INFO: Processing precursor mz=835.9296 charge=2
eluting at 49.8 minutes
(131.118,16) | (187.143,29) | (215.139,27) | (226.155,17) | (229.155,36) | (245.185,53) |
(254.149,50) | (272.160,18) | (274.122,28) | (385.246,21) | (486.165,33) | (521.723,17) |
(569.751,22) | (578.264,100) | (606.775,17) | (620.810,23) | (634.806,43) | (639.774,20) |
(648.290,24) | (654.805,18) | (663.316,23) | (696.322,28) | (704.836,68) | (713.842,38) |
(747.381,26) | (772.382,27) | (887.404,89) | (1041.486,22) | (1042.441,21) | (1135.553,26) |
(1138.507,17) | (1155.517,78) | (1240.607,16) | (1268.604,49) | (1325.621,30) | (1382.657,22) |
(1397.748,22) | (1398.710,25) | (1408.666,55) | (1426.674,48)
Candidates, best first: {"IC[+57.0215]DNLRDPGNLGTIL": 0.99}
Molecular formula: C70H119N21O24S
Precursor error: -0.7 ppm
Bonds covered: 8 of 14
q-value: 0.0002
Source protein: rRNA methyltransferase 3, mitochondrial (MRM3, Q9HC36)
Taxon: Homo sapiens
Measured neutral mass: 1669.845 Da
Order not shown by the fragments: I1-C2, D3-R6, P8-G9
Assignments: 187.143 is int. TI-CO; 215.139 is int. TI; 245.185 is y2; 254.149 is int. LGT-H2O; 272.160 is int. LGT; 274.122 is b2; 385.246 is y4-H2O; 486.165 is b4-NH3; 569.751 is b10-NH3++; 578.264 is b10++; 634.806 is b11++; 654.805 is b12-NH3++; 663.316 is b12++; 704.836 is b13-H2O++; 713.842 is b13++; 772.382 is b6; 887.404 is b7; 1041.486 is b9; 1155.517 is b10; 1240.607 is a11; 1268.604 is b11; 1325.621 is b12; 1397.748 is y13; 1408.666 is b13-H2O; 1426.674 is b13

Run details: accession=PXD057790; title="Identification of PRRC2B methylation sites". The sample derives from Homo sapiens. Recorded for this sample: strain: HEK 293T; extract: chymotrypsin digest. Enzyme used for proteolysis: chymotrypsin. Acquired on Q Exactive with HCD.